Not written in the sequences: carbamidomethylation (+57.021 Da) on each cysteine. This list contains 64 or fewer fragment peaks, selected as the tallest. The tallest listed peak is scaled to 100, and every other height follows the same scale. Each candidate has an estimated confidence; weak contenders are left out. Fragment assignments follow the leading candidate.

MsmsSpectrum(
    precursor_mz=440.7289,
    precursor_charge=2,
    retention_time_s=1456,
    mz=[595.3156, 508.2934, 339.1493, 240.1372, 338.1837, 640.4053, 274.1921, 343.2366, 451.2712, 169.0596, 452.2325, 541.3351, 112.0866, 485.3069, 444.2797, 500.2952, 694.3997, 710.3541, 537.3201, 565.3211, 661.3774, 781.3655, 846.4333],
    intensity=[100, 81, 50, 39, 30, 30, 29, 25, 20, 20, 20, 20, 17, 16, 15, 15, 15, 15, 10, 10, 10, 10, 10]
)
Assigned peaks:
imm R-NH3	112.0866
b2-H2O+	169.0596
y2+	338.1837
y3+	451.2712
y4+	508.2934
y5+	595.3156
y6+	694.3997
Top hit: EGVSGLYR, confident, 99%
PTMs: none
Calculated mass: 879.4450 Da
Error: -2.0 ppm
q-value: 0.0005
Protein match: Mitochondrial adenyl nucleotide antiporter SLC25A24 (Slc25a24, Q8BMD8)
Location: 436-443
Protein's organism: Mus musculus
Precursor neutral mass: 879.443 Da
Stretches of unproven order: E1-G2, Y7-R8

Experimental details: The sample was obtained from Mus musculus. The sample: run type: fraction series; material: cardiac mitochondria; extract: SDS-PAGE in-gel tryptic digest. Proteolysis: trypsin. What were the spectra measured on? TripleTOF 5600.